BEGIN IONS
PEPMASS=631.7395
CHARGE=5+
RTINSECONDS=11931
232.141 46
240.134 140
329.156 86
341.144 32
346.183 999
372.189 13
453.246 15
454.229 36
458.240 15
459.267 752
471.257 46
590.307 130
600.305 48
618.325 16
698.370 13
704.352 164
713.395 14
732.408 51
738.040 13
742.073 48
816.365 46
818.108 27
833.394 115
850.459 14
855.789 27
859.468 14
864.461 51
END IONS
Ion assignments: 232.141: y2; 240.134: b2-H2O; 329.156: y3-NH3; 341.144: internal PEN; 346.183: y3; 372.189: b3; 453.246: b4-H2O; 454.229: b4-NH3; 459.267: y4; 471.257: b4; 590.307: y5; 618.325: b5; 704.352: y6; 713.395: b6-H2O; 816.365: y7-NH3; 833.394: y7; 855.789: b23(3+); 859.468: b7
First choice: EKNVFLQLNADKIAGKPENIVENMINGR [90%]
Error: +0.2 ppm; Explained intensity: 91%; Backbone bonds with an ion: 10 of 27; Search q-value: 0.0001; Protein's organism: Pseudomonas putida; Precursor neutral mass: 3153.661 Da; Order taken from the database: E1-N3, L6-Q7, L8-V21, G27-R28

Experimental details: Source organism: Pseudomonas putida KT2440. Sample conditions: strain: PaW85 (KT2440 isogenic); material: whole cells; genotype: truA deletion; medium: M9 glucose + casamino acids; time: mid-log phase. The peptides result from digestion with trypsin. MS used: LTQ Orbitrap XL.